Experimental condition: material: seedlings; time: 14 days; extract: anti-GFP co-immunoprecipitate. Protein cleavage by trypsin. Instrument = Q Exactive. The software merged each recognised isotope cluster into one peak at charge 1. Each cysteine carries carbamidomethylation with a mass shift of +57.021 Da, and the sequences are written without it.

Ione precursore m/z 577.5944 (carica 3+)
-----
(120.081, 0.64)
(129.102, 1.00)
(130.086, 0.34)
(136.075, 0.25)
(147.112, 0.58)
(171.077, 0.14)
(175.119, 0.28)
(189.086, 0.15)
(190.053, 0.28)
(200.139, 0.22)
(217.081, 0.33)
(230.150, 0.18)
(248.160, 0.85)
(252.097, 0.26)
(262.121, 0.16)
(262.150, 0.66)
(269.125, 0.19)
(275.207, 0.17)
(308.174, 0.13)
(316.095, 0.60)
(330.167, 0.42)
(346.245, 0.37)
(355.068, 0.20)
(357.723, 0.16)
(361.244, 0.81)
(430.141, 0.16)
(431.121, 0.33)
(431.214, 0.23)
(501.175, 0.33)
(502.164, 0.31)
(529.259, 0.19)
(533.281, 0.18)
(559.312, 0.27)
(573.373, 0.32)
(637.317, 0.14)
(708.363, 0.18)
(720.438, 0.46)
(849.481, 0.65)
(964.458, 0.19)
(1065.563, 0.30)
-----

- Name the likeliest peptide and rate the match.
  QGM[Oxidation]DAM[Oxidation]SEEFNIAKK
Posterior probability: 99%
Alternative assignments: nothing close

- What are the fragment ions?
  y1 = 147.11, y2 = 275.21, y3 = 346.25, y5 = 573.37, y6 = 720.44, y7 = 849.48, y9 = 1065.56, y9²⁺ = 533.28, y1-H2O = 129.10, y1-NH3 = 130.09, b3-CH4SO = 269.13, b3-NH3 = 316.10, b4-H2O = 430.14, b4-NH3 = 431.12, b5-H2O = 501.18, b5-NH3 = 502.16, int. SE-CO = 189.09, int. AK = 200.14, int. SE = 217.08, imm(F) = 120.08